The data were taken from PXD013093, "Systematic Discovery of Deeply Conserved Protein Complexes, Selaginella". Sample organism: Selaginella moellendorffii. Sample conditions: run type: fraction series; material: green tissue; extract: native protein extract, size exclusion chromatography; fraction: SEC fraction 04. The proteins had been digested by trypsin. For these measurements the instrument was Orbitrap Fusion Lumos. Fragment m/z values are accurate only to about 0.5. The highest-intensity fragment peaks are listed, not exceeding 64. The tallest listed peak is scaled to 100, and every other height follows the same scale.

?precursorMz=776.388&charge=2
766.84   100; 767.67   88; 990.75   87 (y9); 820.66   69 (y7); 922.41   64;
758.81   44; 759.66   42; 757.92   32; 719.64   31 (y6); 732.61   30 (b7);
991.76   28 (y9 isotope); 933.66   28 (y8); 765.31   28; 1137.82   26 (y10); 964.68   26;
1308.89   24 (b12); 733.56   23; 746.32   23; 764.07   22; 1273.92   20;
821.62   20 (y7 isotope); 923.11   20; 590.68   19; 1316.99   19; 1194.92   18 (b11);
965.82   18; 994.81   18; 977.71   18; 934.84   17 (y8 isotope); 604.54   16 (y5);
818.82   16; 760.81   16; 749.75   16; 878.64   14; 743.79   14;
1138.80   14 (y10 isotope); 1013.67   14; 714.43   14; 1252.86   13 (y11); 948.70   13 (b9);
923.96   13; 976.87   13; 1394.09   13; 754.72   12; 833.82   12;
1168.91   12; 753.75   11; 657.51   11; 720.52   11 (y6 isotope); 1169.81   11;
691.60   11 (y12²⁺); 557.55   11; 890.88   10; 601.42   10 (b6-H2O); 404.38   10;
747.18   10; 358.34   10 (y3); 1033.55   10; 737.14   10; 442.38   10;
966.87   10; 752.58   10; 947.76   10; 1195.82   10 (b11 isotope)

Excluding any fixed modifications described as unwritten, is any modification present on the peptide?
No reportable modification.

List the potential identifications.
IGEDFGLTDFVNPK (0.99)

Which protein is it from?
Enoyl reductase (ER) domain-containing protein (SELMODRAFT_164856, D8QRP7), residues 229 to 242; the same sequence is also encoded elsewhere (other genes: 1).

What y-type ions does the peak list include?
y3, y5, y6, y7, y8, y9, y10, y11 and y12.

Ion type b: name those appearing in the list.
b7, b9, b11 and b12.

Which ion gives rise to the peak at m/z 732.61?
The peak at m/z 732.61 belongs to b7, i.e. the first 7 residues (IGEDFGL), charge 1+.